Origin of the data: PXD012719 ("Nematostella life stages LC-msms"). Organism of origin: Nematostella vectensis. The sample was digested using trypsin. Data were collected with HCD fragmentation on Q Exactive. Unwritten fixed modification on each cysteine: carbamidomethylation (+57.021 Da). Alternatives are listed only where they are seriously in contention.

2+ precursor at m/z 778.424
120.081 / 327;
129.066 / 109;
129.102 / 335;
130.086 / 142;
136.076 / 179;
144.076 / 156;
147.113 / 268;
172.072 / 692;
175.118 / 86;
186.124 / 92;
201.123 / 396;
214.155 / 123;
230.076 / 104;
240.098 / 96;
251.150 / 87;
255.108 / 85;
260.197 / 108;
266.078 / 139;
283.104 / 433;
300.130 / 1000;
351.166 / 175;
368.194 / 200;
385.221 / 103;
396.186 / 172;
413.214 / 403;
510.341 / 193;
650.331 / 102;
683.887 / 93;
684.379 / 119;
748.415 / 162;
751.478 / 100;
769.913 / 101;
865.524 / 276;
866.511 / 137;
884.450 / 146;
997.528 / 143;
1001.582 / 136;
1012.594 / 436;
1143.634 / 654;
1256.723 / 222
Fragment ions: 147.113 [y1 +K], 260.197 [y2 +I], 510.341 [y4 +HL], 751.478 [y6 +LQ], 865.524 [y7 +N], 1012.594 [y8 +F], 1143.634 [y9 +M], 1256.723 [y10 +I], 172.072 [b1 +(carb)-Q], 300.130 [b2 +Q], 413.214 [b3 +I], 129.102 [y1-H2O], 130.086 [y1-NH3], 684.379 [y11-NH3^2+], 283.104 [b2-NH3], 396.186 [b3-NH3], 144.076 [a1], 385.221 [a3], 769.913 [p-NH3^2+], 251.150 [HL internal], 120.081 [imm F]
Leading candidate: (carb)-QQIMFNLQHLIK
Probability correct: 85%
Could also be: none in contention
PTMs: carbamylation on the N-terminus; Formula: C70H114N20O18S; Matched intensity: 70%; Bond coverage: 9 of 11; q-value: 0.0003; Residues the ladder does not order: L7-Q8, H9-L10